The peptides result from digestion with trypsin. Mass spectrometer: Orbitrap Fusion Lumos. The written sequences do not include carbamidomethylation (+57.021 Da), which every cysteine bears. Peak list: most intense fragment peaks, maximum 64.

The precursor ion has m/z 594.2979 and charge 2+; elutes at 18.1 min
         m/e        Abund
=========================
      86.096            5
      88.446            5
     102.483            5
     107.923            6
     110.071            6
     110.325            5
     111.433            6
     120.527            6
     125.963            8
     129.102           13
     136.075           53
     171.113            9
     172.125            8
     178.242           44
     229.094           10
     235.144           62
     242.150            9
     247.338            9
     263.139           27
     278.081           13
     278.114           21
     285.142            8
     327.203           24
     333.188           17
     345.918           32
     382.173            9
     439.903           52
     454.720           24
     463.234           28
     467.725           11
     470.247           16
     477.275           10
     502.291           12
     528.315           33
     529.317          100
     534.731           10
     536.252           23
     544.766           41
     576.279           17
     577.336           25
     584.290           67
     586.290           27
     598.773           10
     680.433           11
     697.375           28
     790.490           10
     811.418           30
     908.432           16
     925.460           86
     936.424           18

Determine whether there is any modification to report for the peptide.
No reportable modification.

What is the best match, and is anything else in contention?
VYNNINHSAR
Estimated probability: 0.99

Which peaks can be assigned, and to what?
* 86.096 = L/I immonium
* 110.071 = H immonium
* 136.075 = Y immonium
* 229.094 = NN internal
* 235.144 = a2
* 263.139 = b2
* 278.114 = YN internal
* 333.188 = y3
* 454.720 = y8-NH3++
* 463.234 = y8++
* 470.247 = y4
* 536.252 = y9-NH3++
* 544.766 = y9++
* 584.290 = y5
* 697.375 = y6
* 811.418 = y7
* 908.432 = y8-NH3
* 925.460 = y8

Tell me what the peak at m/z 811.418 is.
m/z 811.418 corresponds to y7, i.e. the last 7 residues (NINHSAR), charge 1+.